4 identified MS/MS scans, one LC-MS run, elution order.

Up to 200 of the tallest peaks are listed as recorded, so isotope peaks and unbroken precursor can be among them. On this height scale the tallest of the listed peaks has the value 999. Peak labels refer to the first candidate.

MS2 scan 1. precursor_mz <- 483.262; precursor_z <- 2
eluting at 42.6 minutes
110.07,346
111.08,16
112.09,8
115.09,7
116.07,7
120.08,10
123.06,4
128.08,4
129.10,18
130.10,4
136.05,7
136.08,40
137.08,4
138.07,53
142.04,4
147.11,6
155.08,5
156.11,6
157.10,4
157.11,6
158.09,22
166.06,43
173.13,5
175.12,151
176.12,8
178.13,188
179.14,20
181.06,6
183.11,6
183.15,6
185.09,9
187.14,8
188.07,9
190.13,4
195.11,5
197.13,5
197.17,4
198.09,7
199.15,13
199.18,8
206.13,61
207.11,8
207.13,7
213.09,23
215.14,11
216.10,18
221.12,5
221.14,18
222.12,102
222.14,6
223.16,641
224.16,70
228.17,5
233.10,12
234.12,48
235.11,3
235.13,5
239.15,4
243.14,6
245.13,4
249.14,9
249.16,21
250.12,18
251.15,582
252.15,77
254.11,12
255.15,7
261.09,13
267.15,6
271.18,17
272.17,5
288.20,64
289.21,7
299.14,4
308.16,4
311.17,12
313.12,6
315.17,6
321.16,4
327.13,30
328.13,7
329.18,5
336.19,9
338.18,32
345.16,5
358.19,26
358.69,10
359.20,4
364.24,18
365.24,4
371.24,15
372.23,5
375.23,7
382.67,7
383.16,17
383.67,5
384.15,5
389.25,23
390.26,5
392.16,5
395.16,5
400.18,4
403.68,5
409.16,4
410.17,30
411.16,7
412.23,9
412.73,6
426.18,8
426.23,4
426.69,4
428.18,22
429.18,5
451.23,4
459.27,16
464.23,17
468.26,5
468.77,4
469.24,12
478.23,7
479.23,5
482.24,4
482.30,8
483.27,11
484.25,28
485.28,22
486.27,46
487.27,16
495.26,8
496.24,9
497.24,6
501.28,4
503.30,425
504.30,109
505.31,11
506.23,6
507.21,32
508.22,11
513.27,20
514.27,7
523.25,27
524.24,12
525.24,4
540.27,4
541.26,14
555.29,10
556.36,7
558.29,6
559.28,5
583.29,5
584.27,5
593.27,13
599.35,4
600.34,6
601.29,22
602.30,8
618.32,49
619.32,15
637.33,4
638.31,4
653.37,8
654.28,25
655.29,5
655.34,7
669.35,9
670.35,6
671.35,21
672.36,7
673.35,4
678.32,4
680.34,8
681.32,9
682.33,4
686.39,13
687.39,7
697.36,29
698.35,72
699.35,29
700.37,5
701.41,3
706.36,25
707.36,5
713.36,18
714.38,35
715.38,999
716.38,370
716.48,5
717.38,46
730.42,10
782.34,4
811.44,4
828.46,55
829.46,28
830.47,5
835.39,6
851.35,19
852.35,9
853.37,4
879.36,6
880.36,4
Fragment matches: imm H at 110.07, imm H isotope at 111.08, imm R-NH3 at 112.09, y(1)-H2O+ at 157.11, y(1)-NH3+ at 158.09, y(1)+ at 175.12, y(1)+ isotope at 176.12, PD-CO internal at 185.09, TL-CO internal at 187.14, TL-H2O internal at 197.13, NT-H2O internal at 198.09, PD internal at 213.09, TL internal at 215.14, NT internal at 216.10, a(2)+ at 223.16, a(2)+ isotope at 224.16, b(2)+ at 251.15, b(2)+ isotope at 252.15, y(2)-NH3+ at 271.18, y(2)+ at 288.20, y(2)+ isotope at 289.21, NTL-H2O internal at 311.17, PDN internal at 327.13, PDN internal isotope at 328.13, NTL internal at 329.18, y(6)++ at 358.19, y(6)++ isotope at 358.69, y(3)-H2O+ at 371.24, y(3)+ at 389.25, y(3)+ isotope at 390.26, PDNT internal at 428.18, PDNT internal isotope at 429.18, y(4)-H2O+ at 485.28, y(4)-NH3+ at 486.27, y(4)-NH3+ isotope at 487.27, y(4)+ at 503.30, y(4)+ isotope at 504.30, PDNTL internal at 541.26, y(5)-NH3+ at 601.29, y(5)-NH3+ isotope at 602.30, y(5)+ at 618.32, y(5)+ isotope at 619.32, b(6)+ at 678.32, y(6)-H2O+ at 697.36, y(6)-NH3+ at 698.35, y(6)-NH3+ isotope at 699.35, y(6)+ at 715.38, y(6)+ isotope at 716.38, y(6)+ 2nd isotope at 717.38, y(7)-NH3+ at 811.44, y(7)+ at 828.46, y(7)+ isotope at 829.46, y(7)+ 2nd isotope at 830.47
Proposed peptide: HLPDNTLR
Confidence: high, 99%
Not ruled out: none close

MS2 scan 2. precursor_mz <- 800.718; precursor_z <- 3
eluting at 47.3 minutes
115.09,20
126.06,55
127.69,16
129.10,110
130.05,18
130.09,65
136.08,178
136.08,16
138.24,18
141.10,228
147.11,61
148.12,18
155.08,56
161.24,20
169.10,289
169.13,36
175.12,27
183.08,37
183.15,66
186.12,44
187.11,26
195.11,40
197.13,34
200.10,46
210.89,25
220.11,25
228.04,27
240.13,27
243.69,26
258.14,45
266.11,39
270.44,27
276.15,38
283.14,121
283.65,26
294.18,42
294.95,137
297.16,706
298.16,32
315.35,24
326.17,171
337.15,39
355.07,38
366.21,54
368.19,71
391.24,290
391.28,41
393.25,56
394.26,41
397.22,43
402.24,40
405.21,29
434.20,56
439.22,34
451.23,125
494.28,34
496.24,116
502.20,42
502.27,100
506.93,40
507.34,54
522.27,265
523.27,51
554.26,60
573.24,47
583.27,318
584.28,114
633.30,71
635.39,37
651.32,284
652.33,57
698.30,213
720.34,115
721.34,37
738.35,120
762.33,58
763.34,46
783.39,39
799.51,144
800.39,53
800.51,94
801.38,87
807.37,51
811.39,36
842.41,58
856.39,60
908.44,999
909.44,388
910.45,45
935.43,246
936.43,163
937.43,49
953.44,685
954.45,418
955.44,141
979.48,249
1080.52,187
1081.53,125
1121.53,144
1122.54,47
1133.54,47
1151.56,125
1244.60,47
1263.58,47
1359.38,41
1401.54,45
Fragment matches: y(1)-H2O+ at 129.10, y(1)-NH3+ at 130.09, imm Y at 136.08, PA-CO internal at 141.10, y(1)+ at 147.11, y(1)+ isotope at 148.12, PA internal at 169.10, PV-CO internal at 169.13, b(2)+ at 195.11, PV internal at 197.13, AQ internal at 200.10, y(2)-H2O+ at 258.14, y(2)+ at 276.15, PPV internal at 294.18, QPA internal at 297.16, QPA internal isotope at 298.16, PLD internal at 326.17, PAQA internal at 368.19, b(4)+ at 391.24, y(3)+ at 439.22, a(5)+ at 494.28, y(4)+ at 496.24, b(5)+ at 522.27, b(5)+ isotope at 523.27, PPVME internal at 554.26, y(5)+ at 583.27, y(5)+ isotope at 584.28, b(6)+ at 651.32, b(6)+ isotope at 652.33, y(6)+ at 698.30, b(7)-H2O+ at 720.34, b(7)-H2O+ isotope at 721.34, b(7)+ at 738.35, b(8)-H2O+ at 807.37, y(7)+ at 811.39, y(8)+ at 908.44, y(8)+ isotope at 909.44, b(9)-H2O+ at 935.43, b(9)-H2O+ isotope at 936.43, b(9)-H2O+ 2nd isotope at 937.43, b(9)+ at 953.44, b(9)+ isotope at 954.45, y(9)+ at 979.48, y(10)+ at 1080.52, y(10)+ isotope at 1081.53, b(11)+ at 1121.53, b(11)+ isotope at 1122.54, y(11)-H2O+ at 1133.54, y(11)+ at 1151.56
Proposed peptide: PPPVMESSQPAQATAPLDSGYEK
Confidence: high, 99%
Not ruled out: none close

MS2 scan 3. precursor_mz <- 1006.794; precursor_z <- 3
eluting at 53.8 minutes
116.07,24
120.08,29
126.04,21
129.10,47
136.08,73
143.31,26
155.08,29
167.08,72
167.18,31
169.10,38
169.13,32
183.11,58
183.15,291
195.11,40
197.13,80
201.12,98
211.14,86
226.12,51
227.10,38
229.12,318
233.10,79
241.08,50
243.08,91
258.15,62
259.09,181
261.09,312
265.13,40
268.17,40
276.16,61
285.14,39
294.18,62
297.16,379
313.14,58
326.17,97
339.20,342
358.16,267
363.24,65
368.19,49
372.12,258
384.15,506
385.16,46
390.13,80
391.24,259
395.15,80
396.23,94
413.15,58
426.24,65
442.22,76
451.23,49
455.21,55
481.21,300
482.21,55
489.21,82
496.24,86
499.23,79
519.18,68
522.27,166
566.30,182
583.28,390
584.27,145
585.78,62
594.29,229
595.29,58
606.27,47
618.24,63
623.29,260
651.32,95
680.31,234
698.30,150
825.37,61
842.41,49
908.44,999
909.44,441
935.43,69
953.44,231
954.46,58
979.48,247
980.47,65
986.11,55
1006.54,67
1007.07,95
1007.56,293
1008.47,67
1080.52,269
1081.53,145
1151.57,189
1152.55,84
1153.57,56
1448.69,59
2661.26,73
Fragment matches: y(1)-H2O+ at 129.10, imm Y at 136.08, a(2)+ at 201.12, b(2)+ at 229.12, y(2)-H2O+ at 258.15, y(2)+ at 276.16, PPV internal at 294.18, QPA internal at 297.16, PLD internal at 326.17, b(3)+ at 358.16, EEM-H2O internal at 372.12, EEM internal at 390.13, PPPV internal at 391.24, b(4)+ at 489.21, y(4)+ at 496.24, EEME internal at 519.18, PPPVM internal at 522.27, y(5)+ at 583.28, y(5)+ isotope at 584.27, b(5)+ at 618.24, PPPVME internal at 651.32, y(6)+ at 698.30, y(8)+ at 908.44, y(8)+ isotope at 909.44, y(9)+ at 979.48, a(9)+ at 980.47, b(9)+ at 1008.47, y(10)+ at 1080.52, y(10)+ isotope at 1081.53, y(11)+ at 1151.57, y(22)++ at 1152.55, y(14)+ at 1448.69
Proposed peptide: VEEMEPPPVMESSQPAQ(+0.98)ATAPLDSGYEK
Confidence: fairly high, 95%
Not ruled out: none close

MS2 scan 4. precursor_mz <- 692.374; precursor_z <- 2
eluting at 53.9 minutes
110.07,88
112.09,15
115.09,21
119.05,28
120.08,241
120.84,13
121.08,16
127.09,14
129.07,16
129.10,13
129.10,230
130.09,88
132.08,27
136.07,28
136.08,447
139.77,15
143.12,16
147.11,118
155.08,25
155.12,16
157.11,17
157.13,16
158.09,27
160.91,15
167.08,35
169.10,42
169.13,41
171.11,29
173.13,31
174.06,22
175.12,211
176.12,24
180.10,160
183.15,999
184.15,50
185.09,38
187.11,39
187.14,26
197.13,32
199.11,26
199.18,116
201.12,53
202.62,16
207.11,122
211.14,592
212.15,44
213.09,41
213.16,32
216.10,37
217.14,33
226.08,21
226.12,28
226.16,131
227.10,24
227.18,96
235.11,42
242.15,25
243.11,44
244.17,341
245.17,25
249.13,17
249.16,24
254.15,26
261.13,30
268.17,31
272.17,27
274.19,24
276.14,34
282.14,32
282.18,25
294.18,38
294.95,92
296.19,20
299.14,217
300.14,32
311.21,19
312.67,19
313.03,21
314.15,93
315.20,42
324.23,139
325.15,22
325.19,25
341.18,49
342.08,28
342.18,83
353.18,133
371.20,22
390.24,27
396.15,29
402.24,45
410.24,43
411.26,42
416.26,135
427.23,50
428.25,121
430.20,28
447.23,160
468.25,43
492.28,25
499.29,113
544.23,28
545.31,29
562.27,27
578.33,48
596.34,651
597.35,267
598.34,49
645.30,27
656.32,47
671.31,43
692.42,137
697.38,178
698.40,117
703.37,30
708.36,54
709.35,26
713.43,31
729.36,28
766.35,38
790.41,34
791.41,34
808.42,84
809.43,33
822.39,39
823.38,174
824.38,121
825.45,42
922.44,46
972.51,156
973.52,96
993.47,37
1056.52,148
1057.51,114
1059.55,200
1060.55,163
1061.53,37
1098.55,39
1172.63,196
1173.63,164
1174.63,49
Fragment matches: imm F at 120.08, imm F isotope at 121.08, y(1)-H2O+ at 129.10, y(1)-NH3+ at 130.09, y(1)+ at 147.11, PS-H2O internal at 167.08, AP internal at 169.10, TP-CO internal at 171.11, LS-CO internal at 173.13, a(2)+ at 183.15, a(2)+ isotope at 184.15, PS internal at 185.09, TP internal at 199.11, IL-CO internal at 199.18, LS internal at 201.12, SF-CO internal at 207.11, b(2)+ at 211.14, b(2)+ isotope at 212.15, y(2)-H2O+ at 226.16, IL internal at 227.18, SF internal at 235.11, y(2)+ at 244.17, y(2)+ isotope at 245.17, FQ internal at 276.14, PPS internal at 282.14, y(3)+ at 315.20, b(3)+ at 324.23, PPSA internal at 353.18, y(4)+ at 402.24, b(4)+ at 411.26, y(5)+ at 499.29, y(6)-H2O+ at 578.33, y(6)+ at 596.34, y(6)+ isotope at 597.35, y(6)+ 2nd isotope at 598.34, y(7)+ at 697.38, y(8)-NH3+ at 808.42, y(8)-NH3+ isotope at 809.43, y(8)+ at 825.45, y(9)+ at 972.51, y(9)+ isotope at 973.52, y(10)+ at 1059.55, y(10)+ isotope at 1060.55, y(11)+ at 1172.63, y(11)+ isotope at 1173.63, y(11)+ 2nd isotope at 1174.63
Proposed peptide: PILSFQTPPSAPK at M+1
Confidence: fairly high, 90%
Not ruled out: none close

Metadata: Biological source: Homo sapiens. Peptide fragmentation: HCD.